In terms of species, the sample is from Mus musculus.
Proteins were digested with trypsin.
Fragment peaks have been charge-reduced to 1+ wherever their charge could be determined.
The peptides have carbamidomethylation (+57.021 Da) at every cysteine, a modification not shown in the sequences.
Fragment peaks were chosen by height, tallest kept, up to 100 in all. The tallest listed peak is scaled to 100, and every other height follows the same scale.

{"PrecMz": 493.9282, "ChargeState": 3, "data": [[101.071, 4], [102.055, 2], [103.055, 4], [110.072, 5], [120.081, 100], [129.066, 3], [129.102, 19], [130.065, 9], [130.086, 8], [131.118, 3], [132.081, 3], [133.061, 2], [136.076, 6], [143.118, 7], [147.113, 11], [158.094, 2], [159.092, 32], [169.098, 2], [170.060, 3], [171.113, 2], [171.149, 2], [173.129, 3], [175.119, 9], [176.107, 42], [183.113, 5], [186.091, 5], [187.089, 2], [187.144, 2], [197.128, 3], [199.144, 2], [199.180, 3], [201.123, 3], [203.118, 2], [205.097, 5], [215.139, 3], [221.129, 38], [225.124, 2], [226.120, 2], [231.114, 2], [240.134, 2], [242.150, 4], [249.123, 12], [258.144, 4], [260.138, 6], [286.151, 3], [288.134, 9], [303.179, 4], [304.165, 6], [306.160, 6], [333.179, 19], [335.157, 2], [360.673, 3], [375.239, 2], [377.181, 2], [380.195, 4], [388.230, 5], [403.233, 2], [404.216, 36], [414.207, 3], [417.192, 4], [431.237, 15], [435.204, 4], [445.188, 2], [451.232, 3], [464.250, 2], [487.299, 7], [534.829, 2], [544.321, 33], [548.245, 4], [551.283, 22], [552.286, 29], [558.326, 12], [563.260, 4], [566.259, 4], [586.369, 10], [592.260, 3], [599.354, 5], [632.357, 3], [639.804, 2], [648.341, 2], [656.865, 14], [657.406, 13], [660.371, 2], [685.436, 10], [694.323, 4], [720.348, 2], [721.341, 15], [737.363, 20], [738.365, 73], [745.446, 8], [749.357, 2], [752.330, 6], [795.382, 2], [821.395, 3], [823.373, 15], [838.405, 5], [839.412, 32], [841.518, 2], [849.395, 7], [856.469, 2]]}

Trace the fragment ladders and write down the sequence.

The precursor m/z of 493.9282 at charge 3+ translates to a neutral mass of 1478.763 Da.

y ions: C-terminus first, starting mass water plus a proton (19.018):
y1 175.119: +156.101 = R
y2 303.179: +128.060 = Q
y3 431.237: +128.058 = Q
y4 544.321: +113.084 = L/I
y5 657.406: +113.085 = L/I
From the end of the y ladder to the whole peptide (MH+): 822.36 = a gap, left open

b fragments, read from the N-terminus, starting with one proton (1.007):
b 380.195: +379.188 = a gap, left open
b 451.232: +71.037 = A
b 566.259: +115.027 = D
b 752.330: +186.071 = W
b 823.373: +71.043 = A

Together the steps give <379.188>ADWALLQQR, with each open stretch written as its mass. Each L may be isoleucine.

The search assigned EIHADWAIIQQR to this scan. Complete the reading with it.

EIH accounts for the 379.188 gap (calc. 379.186).
Whole peptide: calculated 1478.763 Da, measured 1478.763.

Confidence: very high
Ion assignments: 101.071 = immonium Q; 102.055 = a(1); 110.072 = immonium H; 158.094 = y(1)-NH3; 159.092 = immonium W; 175.119 = y(1); 215.139 = a(2); 225.124 = b(2)-H2O; 226.120 = b(4) 2+; 286.151 = y(2)-NH3; 303.179 = y(2); 380.195 = b(3); 414.207 = y(3)-NH3; 431.237 = y(3); 451.232 = b(4); 544.321 = y(4); 548.245 = b(5)-H2O; 566.259 = b(5); 657.406 = y(5); 752.330 = b(6); 795.382 = a(7); 823.373 = b(7)